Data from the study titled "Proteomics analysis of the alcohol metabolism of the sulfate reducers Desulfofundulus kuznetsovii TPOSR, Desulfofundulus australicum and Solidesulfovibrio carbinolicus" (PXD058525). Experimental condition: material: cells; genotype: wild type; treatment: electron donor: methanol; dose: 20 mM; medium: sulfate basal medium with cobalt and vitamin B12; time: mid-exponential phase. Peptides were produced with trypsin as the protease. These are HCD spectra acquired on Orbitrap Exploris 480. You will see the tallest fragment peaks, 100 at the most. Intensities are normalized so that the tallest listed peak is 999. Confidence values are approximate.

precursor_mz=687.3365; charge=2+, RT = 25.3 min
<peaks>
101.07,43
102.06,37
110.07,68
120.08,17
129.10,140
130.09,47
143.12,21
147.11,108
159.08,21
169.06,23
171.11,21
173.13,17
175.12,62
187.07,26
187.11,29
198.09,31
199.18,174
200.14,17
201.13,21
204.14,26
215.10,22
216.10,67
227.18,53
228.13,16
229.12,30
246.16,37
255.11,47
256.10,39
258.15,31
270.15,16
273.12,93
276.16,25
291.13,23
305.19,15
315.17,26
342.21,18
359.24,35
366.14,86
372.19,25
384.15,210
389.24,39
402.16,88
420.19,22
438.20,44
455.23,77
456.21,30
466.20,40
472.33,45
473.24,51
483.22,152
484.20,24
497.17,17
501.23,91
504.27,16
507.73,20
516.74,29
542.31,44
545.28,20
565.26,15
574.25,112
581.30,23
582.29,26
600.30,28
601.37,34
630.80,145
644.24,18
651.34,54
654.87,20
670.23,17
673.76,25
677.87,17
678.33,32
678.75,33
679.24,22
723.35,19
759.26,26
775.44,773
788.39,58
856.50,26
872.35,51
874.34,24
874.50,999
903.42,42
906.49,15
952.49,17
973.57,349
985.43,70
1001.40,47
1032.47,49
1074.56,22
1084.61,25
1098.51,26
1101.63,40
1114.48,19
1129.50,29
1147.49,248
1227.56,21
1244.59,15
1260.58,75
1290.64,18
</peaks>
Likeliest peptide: ILDEDHFDLEK
P(correct): 0.99
Elemental formula: C61H92N14O22 | Backbone bonds with an ion: 10 of 10 | Neutral mass: 1372.658 Da | Order taken from the database: none
Peak assignments:
* 1147.49 = y9
* 199.18 = a2
* 630.80 = y10(2+)
* 129.10 = y1-18
* 574.25 = y9(2+)
* 147.11 = y1
* 1260.58 = y10
* 985.43 = b8
* 110.07 = Imm-H
* 788.39 = y6
* 651.34 = y5
* 227.18 = b2
* 1032.47 = y8
* 130.09 = y1-17
* 903.42 = y7
* 389.24 = y3
* 102.06 = Imm-E
* 678.33 = p-18(2+)
* 258.15 = y2-18
* 516.74 = y8(2+)
* 1098.51 = b9
* 276.16 = y2
* 1227.56 = b10
* 507.73 = y8-18(2+)
* 342.21 = b3
* 497.17 = int(DEDH)
* 120.08 = Imm-F
* 504.27 = y4
Apparently also in the isolation window: EGSQVVSSELLAR (2+), giving y1 175.12, b2 187.07, y2 246.16, y3 359.24, b4 402.16, y4 472.33, b5 501.23, b6 600.30, y5 601.37, y7 775.44, y8 874.50, y9 973.57, y10 1101.63